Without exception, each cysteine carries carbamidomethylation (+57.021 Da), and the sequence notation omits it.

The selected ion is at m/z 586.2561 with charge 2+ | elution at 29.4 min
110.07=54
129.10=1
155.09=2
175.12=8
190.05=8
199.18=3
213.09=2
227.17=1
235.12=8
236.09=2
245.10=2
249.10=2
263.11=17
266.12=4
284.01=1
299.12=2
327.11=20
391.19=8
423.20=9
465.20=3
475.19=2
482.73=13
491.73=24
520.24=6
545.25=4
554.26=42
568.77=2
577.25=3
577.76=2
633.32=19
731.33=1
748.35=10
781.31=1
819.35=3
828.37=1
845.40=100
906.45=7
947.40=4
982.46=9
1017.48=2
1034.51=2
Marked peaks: y1 175.12 | y3 391.19 | y5 633.32 | y6 748.35 | y7 845.40 | y7^2 423.20 | y8 982.46 | y8^2 491.73 | b1 190.05 | b2 327.11 | b6 781.31 | y6-NH3 731.33 | y7-NH3 828.37 | y8-H2O^2 482.73 | b2-CH4SO 263.11 | b4-CH4SO 475.19 | a2 299.12 | precursor-CH4SO^2 554.26 | precursor-H2O^2 577.25 | internal PD 213.09 | internal HP 235.12 | immonium H 110.07
Rank 1: (ac)-M(ox)HPDIESER
Match confidence: confident
PTMs: acetylation on the N-terminus and oxidation on M1 | Elemental formula: C47H74N14O19S | Share of listed intensity explained: 87% | Protein match: Peroxisomal acyl-coenzyme A oxidase 2 (ACOX2, Q99424) | Protein positions: 18-26 | Taxon: Homo sapiens | Precursor neutral mass: 1170.498 Da | Order taken from the database: I5-E6, S7-E8

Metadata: The sample was taken from Homo sapiens. Fragmentation = HCD.